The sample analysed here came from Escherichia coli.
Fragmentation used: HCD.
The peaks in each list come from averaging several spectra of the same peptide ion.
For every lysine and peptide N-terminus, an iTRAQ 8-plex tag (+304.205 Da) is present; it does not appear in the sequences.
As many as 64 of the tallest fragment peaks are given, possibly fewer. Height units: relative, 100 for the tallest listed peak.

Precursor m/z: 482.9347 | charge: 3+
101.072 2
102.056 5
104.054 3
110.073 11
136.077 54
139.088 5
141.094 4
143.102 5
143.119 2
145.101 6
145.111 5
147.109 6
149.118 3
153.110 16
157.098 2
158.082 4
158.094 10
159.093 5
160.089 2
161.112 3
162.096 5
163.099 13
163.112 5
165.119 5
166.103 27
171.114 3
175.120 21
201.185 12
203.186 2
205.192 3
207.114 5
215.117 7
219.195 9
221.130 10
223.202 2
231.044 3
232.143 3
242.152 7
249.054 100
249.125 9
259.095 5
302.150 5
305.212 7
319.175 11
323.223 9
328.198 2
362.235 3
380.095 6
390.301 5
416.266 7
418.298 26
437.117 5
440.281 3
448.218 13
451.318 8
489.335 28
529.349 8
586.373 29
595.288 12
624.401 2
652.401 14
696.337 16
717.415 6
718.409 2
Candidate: LAYVTFESGR - confident
Molecular formula: C59[13C]7H103N16[15N]O19
Theoretical neutral mass: 1445.7821 Da
Species: Escherichia coli
Peaks accounted for: 102.056 is imm(E), 136.077 is imm(Y), 158.094 is y1-NH3, 160.089 is y3++, 175.120 is y1, 215.117 is y2-NH3, 232.143 is y2, 302.150 is y3-NH3, 305.212 is tag ion, 319.175 is y3, 390.301 is a1, 418.298 is b1, 448.218 is y4, 489.335 is b2, 595.288 is y5, 624.401 is a3, 652.401 is b3, 696.337 is y6